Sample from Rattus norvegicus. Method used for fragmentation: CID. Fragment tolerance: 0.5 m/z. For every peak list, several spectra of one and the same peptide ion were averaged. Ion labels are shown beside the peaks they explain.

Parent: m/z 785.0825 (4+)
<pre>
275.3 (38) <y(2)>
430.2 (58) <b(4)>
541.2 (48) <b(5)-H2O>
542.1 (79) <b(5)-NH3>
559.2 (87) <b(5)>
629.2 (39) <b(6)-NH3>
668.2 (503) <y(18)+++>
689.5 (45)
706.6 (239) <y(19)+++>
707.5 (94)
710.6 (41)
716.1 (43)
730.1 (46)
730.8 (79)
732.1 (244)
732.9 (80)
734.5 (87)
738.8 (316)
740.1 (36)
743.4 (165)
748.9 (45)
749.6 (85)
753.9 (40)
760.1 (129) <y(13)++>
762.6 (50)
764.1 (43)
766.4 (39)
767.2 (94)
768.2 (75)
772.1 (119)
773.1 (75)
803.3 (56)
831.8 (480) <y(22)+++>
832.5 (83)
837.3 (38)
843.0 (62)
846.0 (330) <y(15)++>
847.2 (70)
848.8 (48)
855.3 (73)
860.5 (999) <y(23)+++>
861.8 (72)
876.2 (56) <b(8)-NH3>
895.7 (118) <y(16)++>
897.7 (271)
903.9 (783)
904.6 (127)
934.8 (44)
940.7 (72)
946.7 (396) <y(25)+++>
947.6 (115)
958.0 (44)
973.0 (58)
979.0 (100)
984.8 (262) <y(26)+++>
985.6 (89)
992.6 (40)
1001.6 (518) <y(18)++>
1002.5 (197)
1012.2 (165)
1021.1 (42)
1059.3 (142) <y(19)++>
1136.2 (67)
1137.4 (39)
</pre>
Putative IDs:
- DANEESSC[Carbamidomethyl]QDPDVGDGEEEERVQATDKK | 90%
Formula: C122H193N37O58S; Theoretical neutral mass: 3136.3011 Da; Intensity explained: 49%; Bond coverage: 11 of 27; Source protein: Leucine-rich repeat flightless-interacting protein 1 (Lrrfip1, Q66HF9); Position in protein: 586-613; Protein's organism: Rattus norvegicus; Stretches of unproven order: D1-A2, S7-Q9, P11-D12, G14-D15, G16-D26